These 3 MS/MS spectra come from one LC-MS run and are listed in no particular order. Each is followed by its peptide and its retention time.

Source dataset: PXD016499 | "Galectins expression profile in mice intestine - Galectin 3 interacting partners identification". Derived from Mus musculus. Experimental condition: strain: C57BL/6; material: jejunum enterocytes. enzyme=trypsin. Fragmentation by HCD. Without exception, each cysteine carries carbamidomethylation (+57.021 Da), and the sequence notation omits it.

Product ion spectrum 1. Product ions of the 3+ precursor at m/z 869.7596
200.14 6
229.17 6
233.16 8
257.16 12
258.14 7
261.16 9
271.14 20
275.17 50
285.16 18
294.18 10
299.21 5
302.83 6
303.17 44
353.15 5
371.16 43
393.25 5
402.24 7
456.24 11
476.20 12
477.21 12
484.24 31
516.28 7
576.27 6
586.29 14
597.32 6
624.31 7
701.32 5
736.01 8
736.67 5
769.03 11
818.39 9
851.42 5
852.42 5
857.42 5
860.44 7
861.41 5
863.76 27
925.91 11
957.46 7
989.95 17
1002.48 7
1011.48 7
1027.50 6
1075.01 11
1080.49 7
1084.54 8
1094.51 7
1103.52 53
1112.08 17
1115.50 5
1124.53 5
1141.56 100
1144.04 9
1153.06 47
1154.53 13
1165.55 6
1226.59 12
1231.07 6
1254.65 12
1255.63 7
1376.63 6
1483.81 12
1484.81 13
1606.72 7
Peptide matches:
- [Acetyl]-IFVGGIKEDTEEYNLRDYFEK: 85%
Interpreted peaks: y18^2 = 1103.52; a2 = 275.17; y19^2 = 1153.06; b2 = 303.17; precursor-H2O^3 = 863.76; b2-H2O = 285.16; y15^2 = 989.95; y4 = 586.29; y20^2 = 1226.59; y19^3 = 769.03; y14^2 = 925.91; y17^2 = 1075.01; y19-H2O^2 = 1144.04; y8 = 1084.54; y18^3 = 736.01; y9^2 = 624.31; b17-H2O^2 = 1002.48; b5 = 516.28; b3 = 402.24; y18-H2O^2 = 1094.51; y12 = 1606.72; y2-H2O = 258.14; b17^2 = 1011.48; b20^2 = 1231.07; y10 = 1376.63; y6 = 857.42; internal GIK = 299.21; y5 = 701.32
RT: 86.9 min

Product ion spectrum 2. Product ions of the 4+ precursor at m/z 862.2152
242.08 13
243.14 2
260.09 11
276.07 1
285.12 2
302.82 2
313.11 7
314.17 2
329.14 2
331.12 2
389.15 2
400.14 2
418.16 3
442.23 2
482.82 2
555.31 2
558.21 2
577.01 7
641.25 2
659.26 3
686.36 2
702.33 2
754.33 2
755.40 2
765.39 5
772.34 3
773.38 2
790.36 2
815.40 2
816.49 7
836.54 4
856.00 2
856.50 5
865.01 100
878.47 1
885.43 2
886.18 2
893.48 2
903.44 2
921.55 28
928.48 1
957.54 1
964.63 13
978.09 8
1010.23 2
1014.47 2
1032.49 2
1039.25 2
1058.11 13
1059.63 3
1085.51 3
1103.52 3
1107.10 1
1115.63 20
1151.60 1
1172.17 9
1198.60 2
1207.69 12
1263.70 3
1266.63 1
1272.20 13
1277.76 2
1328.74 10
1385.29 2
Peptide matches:
- DGSASGTTLLEALDCILPPTRPTDKPLRLPLQ: 99%
Interpreted peaks: y15^2 = 865.01; y16^2 = 921.55; y19^2 = 1115.63; y8 = 964.63; y18^2 = 1058.11; y22^2 = 1272.20; b3-H2O = 242.08; y21^2 = 1207.69; b3 = 260.09; y23^2 = 1328.74; y20^2 = 1172.17; y17^2 = 978.09; b4-H2O = 313.11; y15^3 = 577.01; y14^2 = 816.49; y15-NH3^2 = 856.50; y7 = 836.54; b9-H2O = 772.34; b12-H2O = 1085.51; b12 = 1103.52; b5 = 418.16; b8-H2O = 659.26; y22-NH3^2 = 1263.70; b10-H2O = 885.43; y23^3 = 886.18; b4 = 331.12; internal PTDK = 442.23; y11 = 1277.76; b11-H2O = 1014.47; b10 = 903.44; internal LEA = 314.17; b7-H2O = 558.21; b11 = 1032.49; internal LDC = 389.15; y24^2 = 1385.29; y28^3 = 1039.25; b9 = 790.36; y8^2 = 482.82; b13-H2O = 1198.60; y15-H2O^2 = 856.00; y2-NH3 = 243.14; y27^3 = 1010.23; y25^3 = 957.54; internal DC = 276.07; y19-NH3^2 = 1107.10
RT: 100.9 min

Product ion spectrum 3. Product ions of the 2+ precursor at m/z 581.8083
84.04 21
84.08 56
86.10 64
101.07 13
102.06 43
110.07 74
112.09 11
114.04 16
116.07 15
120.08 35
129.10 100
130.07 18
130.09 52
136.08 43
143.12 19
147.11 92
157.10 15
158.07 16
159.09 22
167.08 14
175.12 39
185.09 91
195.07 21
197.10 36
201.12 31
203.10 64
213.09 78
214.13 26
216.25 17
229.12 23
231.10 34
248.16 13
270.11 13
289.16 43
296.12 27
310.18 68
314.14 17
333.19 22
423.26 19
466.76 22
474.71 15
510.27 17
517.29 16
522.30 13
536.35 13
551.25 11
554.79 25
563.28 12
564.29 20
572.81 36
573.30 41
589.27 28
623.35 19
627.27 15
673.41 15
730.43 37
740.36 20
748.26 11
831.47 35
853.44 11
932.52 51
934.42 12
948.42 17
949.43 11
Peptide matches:
- [Acetyl]-STTTGHLIYK: 85%
Interpreted peaks: y1-H2O = 129.10; y1 = 147.11; b2-H2O = 213.09; immonium H = 110.07; y2 = 310.18; immonium L/I = 86.10; a2 = 203.10; immonium K-NH3 = 84.08; y1-NH3 = 130.09; y8 = 932.52; immonium Y = 136.08; a1 = 102.06; precursor-NH3^2 = 573.30; y6 = 730.43; precursor-H2O^2 = 572.81; y7 = 831.47; b2 = 231.10; y8^2 = 466.76; b7 = 740.36; y3 = 423.26; b6^2 = 314.14; y9^2 = 517.29; b6 = 627.27; y5 = 673.41; y4 = 536.35; b8 = 853.44
RT: 34.6 min